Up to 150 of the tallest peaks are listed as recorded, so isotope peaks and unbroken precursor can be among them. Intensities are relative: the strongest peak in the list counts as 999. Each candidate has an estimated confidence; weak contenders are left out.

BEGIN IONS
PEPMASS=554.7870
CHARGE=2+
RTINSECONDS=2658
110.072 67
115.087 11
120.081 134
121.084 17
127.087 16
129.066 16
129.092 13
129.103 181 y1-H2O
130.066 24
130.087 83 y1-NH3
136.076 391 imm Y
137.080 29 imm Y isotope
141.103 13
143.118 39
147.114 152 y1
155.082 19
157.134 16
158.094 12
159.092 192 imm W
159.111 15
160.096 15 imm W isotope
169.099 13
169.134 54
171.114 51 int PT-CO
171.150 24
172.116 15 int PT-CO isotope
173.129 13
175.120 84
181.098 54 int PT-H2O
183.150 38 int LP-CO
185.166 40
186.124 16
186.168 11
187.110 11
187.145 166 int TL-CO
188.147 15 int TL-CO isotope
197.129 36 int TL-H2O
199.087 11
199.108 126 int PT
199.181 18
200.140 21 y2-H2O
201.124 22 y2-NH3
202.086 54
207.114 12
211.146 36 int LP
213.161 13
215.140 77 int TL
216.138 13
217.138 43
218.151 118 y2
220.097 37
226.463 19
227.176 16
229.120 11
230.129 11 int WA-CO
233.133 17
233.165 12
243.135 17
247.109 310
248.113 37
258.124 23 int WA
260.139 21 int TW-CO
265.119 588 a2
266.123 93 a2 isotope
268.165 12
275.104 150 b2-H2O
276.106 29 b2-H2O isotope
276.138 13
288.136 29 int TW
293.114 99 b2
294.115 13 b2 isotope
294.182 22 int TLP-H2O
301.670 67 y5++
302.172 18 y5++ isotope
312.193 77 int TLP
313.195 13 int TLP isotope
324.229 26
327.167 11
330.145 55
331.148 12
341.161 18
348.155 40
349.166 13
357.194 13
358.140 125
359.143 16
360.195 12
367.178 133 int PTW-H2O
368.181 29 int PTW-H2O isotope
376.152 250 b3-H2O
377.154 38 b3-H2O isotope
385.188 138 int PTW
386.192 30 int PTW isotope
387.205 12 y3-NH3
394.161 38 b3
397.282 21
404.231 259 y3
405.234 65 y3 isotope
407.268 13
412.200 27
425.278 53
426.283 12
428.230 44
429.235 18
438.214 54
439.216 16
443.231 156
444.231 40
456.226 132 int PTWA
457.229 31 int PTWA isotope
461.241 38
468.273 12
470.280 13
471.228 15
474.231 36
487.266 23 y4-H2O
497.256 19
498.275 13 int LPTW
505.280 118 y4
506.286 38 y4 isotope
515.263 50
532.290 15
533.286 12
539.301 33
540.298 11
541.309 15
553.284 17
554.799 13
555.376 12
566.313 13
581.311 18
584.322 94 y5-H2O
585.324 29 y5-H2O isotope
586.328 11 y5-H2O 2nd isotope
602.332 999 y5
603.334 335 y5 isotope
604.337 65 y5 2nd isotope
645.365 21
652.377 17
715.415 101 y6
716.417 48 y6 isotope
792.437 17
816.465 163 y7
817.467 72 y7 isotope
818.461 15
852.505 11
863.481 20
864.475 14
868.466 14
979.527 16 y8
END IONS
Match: EYTLPTWAK [almost certain, 99%]
Formula: C53H77N11O15; Share of listed intensity explained: 71%; Neutral mass: 1107.559 Da; Residues the ladder does not order: none

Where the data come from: Protease used: trypsin. The spectra were recorded with HCD fragmentation.